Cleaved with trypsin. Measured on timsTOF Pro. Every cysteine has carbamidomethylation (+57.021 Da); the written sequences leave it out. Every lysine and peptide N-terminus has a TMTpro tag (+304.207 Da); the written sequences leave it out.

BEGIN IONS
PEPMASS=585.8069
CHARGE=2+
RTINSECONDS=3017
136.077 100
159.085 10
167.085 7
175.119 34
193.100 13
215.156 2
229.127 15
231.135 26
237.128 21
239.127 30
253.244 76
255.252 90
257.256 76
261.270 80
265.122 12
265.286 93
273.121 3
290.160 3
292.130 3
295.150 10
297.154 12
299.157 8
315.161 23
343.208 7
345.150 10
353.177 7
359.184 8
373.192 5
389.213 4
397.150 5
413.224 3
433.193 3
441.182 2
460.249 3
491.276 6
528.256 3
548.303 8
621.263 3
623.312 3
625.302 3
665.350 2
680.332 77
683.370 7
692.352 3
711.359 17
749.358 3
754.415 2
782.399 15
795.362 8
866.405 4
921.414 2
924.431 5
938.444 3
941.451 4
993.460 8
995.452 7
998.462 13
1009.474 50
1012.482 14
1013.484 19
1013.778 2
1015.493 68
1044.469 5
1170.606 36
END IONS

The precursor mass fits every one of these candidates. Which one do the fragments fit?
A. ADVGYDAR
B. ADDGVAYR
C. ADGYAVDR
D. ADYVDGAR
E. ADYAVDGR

C - ADGYAVDR. The b and y ions that match come to 4 for A, 4 for B, 10 for C, 4 for D and 4 for E.

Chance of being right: 0.99
Labelled peaks:
| m/z | ion |
|---|---|
| 136.08 | imm. Y |
| 175.12 | y1 |
| 273.12 | y2-NH3 |
| 292.13 | int(GYA) |
| 389.21 | y3 |
| 460.25 | y4 |
| 491.28 | b2 |
| 548.30 | b3 |
| 623.31 | y5 |
| 680.33 | y6 |
| 683.37 | a4 |
| 711.36 | b4 |
| 782.40 | b5 |
| 795.36 | y7 |
| 1170.61 | precursor |